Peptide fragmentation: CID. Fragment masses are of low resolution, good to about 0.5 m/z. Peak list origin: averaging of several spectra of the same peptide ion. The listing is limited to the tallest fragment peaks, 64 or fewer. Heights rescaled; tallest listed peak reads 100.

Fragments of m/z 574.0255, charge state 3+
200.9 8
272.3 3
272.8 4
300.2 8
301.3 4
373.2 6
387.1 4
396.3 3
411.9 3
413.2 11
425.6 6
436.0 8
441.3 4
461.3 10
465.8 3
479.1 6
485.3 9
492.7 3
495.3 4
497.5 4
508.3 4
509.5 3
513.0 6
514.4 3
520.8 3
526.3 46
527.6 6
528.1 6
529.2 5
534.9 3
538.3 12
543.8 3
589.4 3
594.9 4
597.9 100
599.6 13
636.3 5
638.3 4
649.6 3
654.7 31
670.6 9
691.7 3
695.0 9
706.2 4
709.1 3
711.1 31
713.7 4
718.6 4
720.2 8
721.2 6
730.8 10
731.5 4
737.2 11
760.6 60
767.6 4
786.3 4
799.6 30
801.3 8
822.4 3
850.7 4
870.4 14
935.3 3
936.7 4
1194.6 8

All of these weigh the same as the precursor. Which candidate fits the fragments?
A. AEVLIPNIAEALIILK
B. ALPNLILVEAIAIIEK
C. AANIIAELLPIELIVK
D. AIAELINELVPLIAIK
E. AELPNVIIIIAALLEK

Final answer: A, AEVLIPNIAEALIILK. The counts of b and y ions that match are 18 for A, 3 for B, 1 for C, 1 for D and 7 for E.

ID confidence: 99%
Peak labels:
597.9: y11(2+)
760.6: y14(2+)
526.3: b5
711.1: y13(2+)
654.7: y12(2+)
799.6: y7
870.4: y8
599.6: y5
413.2: b4
737.2: b7
730.8: b14(2+)
461.3: b9(2+)
670.6: y6
1194.6: y11
436.0: y8(2+)
373.2: y3
508.3: b5-H2O